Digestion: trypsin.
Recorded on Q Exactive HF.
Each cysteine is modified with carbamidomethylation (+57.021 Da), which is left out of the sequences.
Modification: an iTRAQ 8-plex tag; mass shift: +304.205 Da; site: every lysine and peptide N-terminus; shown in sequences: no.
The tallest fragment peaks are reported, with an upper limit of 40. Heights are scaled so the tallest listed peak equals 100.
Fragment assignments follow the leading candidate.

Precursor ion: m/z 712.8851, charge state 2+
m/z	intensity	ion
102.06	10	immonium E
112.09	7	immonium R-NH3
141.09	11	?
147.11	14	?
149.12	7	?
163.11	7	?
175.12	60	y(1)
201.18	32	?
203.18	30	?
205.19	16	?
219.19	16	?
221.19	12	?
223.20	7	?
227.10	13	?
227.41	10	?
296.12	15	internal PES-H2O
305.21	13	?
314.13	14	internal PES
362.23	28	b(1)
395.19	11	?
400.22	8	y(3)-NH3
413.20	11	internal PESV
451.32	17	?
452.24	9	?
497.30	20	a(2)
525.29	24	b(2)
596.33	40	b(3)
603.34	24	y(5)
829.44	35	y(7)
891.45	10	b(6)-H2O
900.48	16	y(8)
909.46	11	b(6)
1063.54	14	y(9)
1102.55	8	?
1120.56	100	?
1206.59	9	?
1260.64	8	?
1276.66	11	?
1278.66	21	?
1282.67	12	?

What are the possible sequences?
GYAPESVLER
Reliability: 99%

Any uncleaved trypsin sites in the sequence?
The peptide contains none.

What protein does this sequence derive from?
Pseudouridylate synthase 1 homolog (PUS1, A0A8C2PEZ8), residues 313 to 322.